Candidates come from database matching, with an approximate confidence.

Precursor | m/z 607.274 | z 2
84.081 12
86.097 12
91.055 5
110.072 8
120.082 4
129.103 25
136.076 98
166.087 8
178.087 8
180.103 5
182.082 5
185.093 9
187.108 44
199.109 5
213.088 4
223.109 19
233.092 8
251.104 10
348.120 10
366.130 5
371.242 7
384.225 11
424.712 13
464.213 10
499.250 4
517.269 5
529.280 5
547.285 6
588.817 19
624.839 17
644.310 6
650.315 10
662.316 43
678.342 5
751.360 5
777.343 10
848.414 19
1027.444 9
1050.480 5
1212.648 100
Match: YSDPTGKYDPA 99%
Matched intensity: 58%
Bond coverage: 6 of 10
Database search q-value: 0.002
Order not fixed by the main ion series: G6-D9, P10-A11
Fragment assignments: 84.081 imm. K-NH3, 136.076 imm. Y, 185.093 internal-DP-CO, 187.108 y2, 199.109 internal-PT, 213.088 internal-DP, 223.109 a2, 233.092 b2-H2O, 251.104 b2, 348.120 b3-H2O, 366.130 b3, 384.225 internal-PTGK, 424.712 y8^2+, 464.213 internal-GKYD, 547.285 internal-PTGKY, 650.315 y6, 662.316 internal-PTGKYD, 751.360 y7, 848.414 y8, 1027.444 b9, 1050.480 y10

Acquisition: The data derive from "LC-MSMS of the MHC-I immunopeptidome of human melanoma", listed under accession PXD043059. Organism: Homo sapiens. Experimental condition: extract: MHC class I immunoprecipitated peptides. Enzyme: none (no digestion step). Spectrometer: orbitrap.